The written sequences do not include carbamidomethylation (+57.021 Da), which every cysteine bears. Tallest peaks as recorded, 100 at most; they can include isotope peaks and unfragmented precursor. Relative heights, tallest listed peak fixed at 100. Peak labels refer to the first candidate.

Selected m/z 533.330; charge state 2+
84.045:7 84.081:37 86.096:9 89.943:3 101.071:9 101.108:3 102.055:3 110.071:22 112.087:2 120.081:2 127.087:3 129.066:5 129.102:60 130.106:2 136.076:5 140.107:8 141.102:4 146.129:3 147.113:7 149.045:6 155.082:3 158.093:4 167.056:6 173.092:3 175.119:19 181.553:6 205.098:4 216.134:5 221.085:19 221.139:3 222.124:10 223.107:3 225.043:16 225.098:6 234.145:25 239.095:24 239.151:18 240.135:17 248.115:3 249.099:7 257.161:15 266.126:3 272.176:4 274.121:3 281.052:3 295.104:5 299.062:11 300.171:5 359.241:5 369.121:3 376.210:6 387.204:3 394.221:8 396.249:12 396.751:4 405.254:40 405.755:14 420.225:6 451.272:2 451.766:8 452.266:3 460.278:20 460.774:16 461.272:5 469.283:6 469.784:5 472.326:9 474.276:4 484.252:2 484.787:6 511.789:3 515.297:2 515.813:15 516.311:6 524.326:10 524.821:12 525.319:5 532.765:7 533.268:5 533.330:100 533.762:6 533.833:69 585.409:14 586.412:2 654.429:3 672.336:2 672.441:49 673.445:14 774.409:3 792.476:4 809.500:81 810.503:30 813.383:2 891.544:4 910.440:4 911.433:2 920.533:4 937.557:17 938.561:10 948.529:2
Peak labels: y1 +R at 175.119; y2 +K[Propionyl] at 359.241; y3 +L at 472.326; y4 +L at 585.409; y5 +S at 672.441; y6 +H at 809.500; y6^2 at 405.254; y7 +Q at 937.557; y7^2 at 469.283; b2 +KQ at 257.161; b3 +H at 394.221; b7 at 891.544; y1-NH3 at 158.093; y5-H2O at 654.429; y6-NH3 at 792.476; y6-H2O^2 at 396.249; y7-NH3 at 920.533; y7-H2O^2 at 460.278; y7-NH3^2 at 460.774; b2-H2O at 239.151; b2-NH3 at 240.135; b3-H2O at 376.210; a1 at 101.108; precursor-H2O^2 at 524.326; precursor-NH3^2 at 524.821; precursor^2 at 533.330; int(HS) at 225.098; int(QH) at 266.126; immonium Q-NH3 at 84.045; immonium K-NH3 at 84.081; immonium L/I at 86.096; immonium Q at 101.071; immonium H at 110.071; immonium R-NH3 at 112.087; y6-H2O^2 isotope at 396.751; y6^2 isotope at 405.755; y7-NH3^2 isotope at 461.272; y7^2 isotope at 469.784; precursor-NH3^2 isotope at 525.319; precursor^2 isotope at 533.833; y4 isotope at 586.412; y5 isotope at 673.445; y6 isotope at 810.503; y7 isotope at 938.561
Candidates:
- KQHSLLK[Propionyl]R, probability 0.90
Formula: C47H84N16O12
Cleavages seen: 7 of 7
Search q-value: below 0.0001
Protein: Small ribosomal subunit protein uS19 (RPS15, P62841)
Position in protein: 52-59
Observed mass: 1064.645 Da

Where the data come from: The study's record names Escherichia coli and Homo sapiens. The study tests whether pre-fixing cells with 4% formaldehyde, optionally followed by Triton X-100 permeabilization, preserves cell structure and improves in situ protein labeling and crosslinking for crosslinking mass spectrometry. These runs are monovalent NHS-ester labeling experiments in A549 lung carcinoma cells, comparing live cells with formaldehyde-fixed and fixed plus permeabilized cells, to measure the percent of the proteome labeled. Experimental condition: strain: A549; material: cells; treatment: no fixation; dose: 1 mM labeling reagent; time: 30 min labeling; medium: Ham's F-12K with 10% FBS. Digestion was done with trypsin. Acquisition details: instrument Orbitrap Eclipse, fragmentation HCD.